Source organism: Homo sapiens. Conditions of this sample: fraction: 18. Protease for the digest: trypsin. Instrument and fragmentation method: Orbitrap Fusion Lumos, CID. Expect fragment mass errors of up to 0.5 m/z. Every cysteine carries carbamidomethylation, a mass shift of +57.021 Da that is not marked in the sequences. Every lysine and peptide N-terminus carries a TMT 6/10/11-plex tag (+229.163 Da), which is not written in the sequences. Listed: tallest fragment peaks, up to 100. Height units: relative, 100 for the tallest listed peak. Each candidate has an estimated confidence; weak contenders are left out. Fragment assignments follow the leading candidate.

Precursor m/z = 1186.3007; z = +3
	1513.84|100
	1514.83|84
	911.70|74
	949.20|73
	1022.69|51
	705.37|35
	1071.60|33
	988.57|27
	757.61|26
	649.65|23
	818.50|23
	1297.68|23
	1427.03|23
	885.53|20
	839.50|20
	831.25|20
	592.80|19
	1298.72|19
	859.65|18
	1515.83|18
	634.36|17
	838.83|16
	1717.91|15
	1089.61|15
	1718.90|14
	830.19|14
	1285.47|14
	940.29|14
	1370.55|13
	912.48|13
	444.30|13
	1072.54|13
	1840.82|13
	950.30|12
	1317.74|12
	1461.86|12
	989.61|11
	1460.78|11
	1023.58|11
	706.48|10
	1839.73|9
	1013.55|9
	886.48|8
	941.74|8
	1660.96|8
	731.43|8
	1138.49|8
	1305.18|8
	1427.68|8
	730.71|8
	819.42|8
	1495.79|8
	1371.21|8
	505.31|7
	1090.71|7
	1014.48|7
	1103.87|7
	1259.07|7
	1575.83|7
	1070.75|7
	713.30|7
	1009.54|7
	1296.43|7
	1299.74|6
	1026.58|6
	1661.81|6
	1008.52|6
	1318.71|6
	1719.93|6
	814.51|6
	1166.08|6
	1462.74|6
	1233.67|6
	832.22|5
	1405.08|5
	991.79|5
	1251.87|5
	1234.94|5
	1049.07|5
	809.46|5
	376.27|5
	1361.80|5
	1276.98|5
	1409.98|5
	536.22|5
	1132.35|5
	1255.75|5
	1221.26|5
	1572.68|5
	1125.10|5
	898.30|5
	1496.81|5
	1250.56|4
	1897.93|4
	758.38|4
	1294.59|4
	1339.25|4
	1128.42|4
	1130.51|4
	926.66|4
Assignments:
376.27 y(1)
444.30 b(2)
505.31 y(2)
592.80 b(9)++ or y(9)-H2O++
634.36 y(3)
705.37 y(4)
706.48 y(4) isotope
713.30 b(5)
757.61 y(12)++
814.51 b(6)
818.50 y(5)
819.42 y(5) isotope
831.25 y(13)++
859.65 y(14)++
885.53 b(7)
886.48 b(7) isotope
911.70 b(14)-H2O++
949.20 b(15)++
988.57 y(7)
989.61 y(7) isotope
1013.55 b(16)-H2O++
1022.69 b(16)++
1049.07 y(17)++
1071.60 b(8)
1089.61 y(8)
1090.71 y(8) isotope
1130.51 y(18)++
1285.47 b(21)++
1297.68 b(10)
1298.72 b(10) isotope
1317.74 y(10)
1318.71 y(10) isotope
1370.55 b(23)++
1427.03 b(24)++
1460.78 b(11)
1495.79 y(12)-H2O
1513.84 y(12)
1514.83 y(12) isotope
1575.83 b(12)
1660.96 y(13)
1661.81 y(13) isotope
1717.91 y(14)
1718.90 y(14) isotope
Candidate sequences: {"TIPGDTAWLLYDTYGFPVDLTGLIAEEK": 0.99}
Formula: C161[13C]8H256N32[15N]2O49
Calculated mass: 3555.8794 Da
Cleavages seen: 19 of 27
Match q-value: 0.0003
Species: Homo sapiens
Precursor neutral mass: 3555.880 Da